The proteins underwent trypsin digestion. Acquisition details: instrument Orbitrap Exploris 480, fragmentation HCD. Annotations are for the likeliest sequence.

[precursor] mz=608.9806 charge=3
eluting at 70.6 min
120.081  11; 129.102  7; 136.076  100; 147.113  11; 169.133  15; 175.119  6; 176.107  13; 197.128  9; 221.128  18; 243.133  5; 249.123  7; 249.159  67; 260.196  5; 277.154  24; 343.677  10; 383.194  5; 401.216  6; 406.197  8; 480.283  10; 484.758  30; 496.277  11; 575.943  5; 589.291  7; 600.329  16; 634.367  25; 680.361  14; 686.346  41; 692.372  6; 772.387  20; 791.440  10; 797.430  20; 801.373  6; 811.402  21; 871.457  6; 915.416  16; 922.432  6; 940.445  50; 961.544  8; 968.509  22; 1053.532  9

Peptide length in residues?
Peptide length = 16 residues.

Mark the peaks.
175.119 → y1
401.216 → y3
589.291 → y5
686.346 → y6
343.677 → y6^2
801.373 → y7
915.416 → y8
634.367 → b6
797.430 → b7
383.194 → int(PSTP)
136.076 → Y immonium

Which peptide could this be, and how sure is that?
  HLGVLNYLNDPSTPER (confidence 99%)
Further peaks fit a co-eluting peptide: YLEMAEGYIK, 2+, precursor 608.80. Ions: y1 147.113, y2 260.196, b2 277.154, b3 406.197, y4 480.283, y6 680.361, y7 811.402, y8 940.445, y9 1053.532